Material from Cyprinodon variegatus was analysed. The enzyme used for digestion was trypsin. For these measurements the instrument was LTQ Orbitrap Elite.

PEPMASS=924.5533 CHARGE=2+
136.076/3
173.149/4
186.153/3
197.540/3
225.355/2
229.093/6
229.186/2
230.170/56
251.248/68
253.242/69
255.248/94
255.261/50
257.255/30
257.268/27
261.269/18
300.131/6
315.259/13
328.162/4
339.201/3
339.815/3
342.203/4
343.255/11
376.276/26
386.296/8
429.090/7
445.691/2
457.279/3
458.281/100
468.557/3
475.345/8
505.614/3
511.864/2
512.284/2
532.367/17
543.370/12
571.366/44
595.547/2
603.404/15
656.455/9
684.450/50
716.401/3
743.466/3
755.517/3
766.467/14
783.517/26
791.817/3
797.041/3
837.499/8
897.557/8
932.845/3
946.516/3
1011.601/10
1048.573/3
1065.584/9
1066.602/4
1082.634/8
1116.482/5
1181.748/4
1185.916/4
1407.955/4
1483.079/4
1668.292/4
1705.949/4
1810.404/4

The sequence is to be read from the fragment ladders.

Since the precursor at m/z 924.5533 has charge 2+, its neutral mass is 1847.092 Da.

Beginning at water plus a proton (19.018), read the y ions from the C-terminus:
y1 376.276: +357.258 = K(+229.16)
y2 475.345: +99.069 = V
y3 532.367: +57.022 = G
y4 603.404: +71.037 = A
y5 766.467: +163.063 = Y
y6 837.499: +71.032 = A
y8 1065.584: +228.085 = a gap that fits M + P, or N + N (order open)
Subtracting the last y ion from MH+: 782.52 = a stretch of undetermined residues

b series | from N-terminus | start H+ (1.007):
b1 343.255: +342.248 = L/I with the terminal +229.16
b2 458.281: +115.026 = D
b3 571.366: +113.085 = L/I
b4 684.450: +113.084 = L/I
b5 783.517: +99.067 = V
b6 897.557: +114.040 = N
b7 1011.601: +114.044 = N
b8 1082.634: +71.033 = A

The peptide in the match is (+229.16)-LDILVNNAYAGVK(+229.16), at 1847.092 Da by calculation. Note that the steps do not separate L from I.

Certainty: 0.99
Annotated peaks:
136.076 imm Y
229.093 int NN
230.170 tag ion
300.131 int NNA
315.259 a1
328.162 int VNN
342.203 int DIL
343.255 b1
376.276 y1
458.281 b2
475.345 y2
532.367 y3
543.370 a3
571.366 b3
603.404 y4
656.455 a4
684.450 b4
766.467 y5
783.517 b5
837.499 y6
897.557 b6
1011.601 b7
1048.573 y8-NH3
1065.584 y8
1082.634 b8